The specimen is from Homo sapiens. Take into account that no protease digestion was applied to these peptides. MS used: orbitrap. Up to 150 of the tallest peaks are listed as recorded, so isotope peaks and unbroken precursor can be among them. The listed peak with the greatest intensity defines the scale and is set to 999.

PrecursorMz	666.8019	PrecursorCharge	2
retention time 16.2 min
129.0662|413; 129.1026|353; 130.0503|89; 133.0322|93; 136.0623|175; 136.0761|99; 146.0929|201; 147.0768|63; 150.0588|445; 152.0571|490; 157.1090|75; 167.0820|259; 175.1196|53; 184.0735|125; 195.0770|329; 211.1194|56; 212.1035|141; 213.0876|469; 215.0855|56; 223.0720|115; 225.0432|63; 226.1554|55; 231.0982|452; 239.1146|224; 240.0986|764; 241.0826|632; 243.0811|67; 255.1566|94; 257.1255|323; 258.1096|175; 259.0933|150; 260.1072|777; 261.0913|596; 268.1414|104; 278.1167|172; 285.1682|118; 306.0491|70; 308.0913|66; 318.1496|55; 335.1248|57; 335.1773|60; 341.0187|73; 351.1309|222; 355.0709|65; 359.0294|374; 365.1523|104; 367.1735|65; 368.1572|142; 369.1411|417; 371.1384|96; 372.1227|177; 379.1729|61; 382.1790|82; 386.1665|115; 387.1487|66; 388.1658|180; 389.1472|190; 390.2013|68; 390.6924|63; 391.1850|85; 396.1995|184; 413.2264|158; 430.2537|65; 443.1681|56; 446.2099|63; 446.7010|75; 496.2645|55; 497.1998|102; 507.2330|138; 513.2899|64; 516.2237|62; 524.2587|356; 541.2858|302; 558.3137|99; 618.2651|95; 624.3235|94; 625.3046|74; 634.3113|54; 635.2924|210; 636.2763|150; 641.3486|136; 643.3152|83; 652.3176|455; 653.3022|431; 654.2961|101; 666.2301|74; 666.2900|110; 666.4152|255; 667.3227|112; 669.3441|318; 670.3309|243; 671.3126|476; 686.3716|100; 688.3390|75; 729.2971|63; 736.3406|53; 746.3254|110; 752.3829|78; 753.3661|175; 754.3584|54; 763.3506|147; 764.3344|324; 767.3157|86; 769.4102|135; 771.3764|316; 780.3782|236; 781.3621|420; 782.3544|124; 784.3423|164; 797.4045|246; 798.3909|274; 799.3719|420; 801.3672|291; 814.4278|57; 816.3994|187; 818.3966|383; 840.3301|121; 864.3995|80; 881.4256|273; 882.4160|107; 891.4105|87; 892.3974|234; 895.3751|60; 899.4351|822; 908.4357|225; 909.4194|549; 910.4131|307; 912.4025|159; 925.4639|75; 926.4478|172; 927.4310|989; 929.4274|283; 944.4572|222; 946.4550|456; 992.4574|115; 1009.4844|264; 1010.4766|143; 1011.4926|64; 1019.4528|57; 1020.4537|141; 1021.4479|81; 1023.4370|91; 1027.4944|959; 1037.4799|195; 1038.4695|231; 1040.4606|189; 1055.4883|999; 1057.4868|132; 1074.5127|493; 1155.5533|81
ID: EEQQRQQQQM (secure)
Taxon: Homo sapiens; Measured neutral mass: 1331.589 Da
Fragment ions: b8 = 1055.4883, b7 = 927.4310, a8 = 1027.4944, a7 = 899.4351, y2-H2O = 260.1072, b2-H2O = 241.0826, y2-NH3 = 261.0913, b7-H2O = 909.4194, y8 = 1074.5127, b5 = 671.3126, y7 = 946.4550, a2 = 231.0982, y1 = 150.0588, b5-H2O = 653.3022, b6-H2O = 781.3621, b6 = 799.3719, b3-H2O = 369.1411, y6 = 818.3966, a6 = 771.3764, int. QQRQ = 541.2858, y6-NH3 = 801.3672, y7-NH3 = 929.4274, b8-NH3 = 1038.4695, b8-H2O = 1037.4799, y3-NH3 = 389.1472, y3-H2O = 388.1658, y2 = 278.1167, int. QQR = 413.2264, b2 = 259.0933, int. EQQ-H2O = 368.1572, y8-NH3 = 1057.4868, int. EQQ = 386.1665, b4-H2O = 497.1998, b6-H2O++ = 391.1850, a5 = 643.3152, b3 = 387.1487, y4-H2O = 516.2237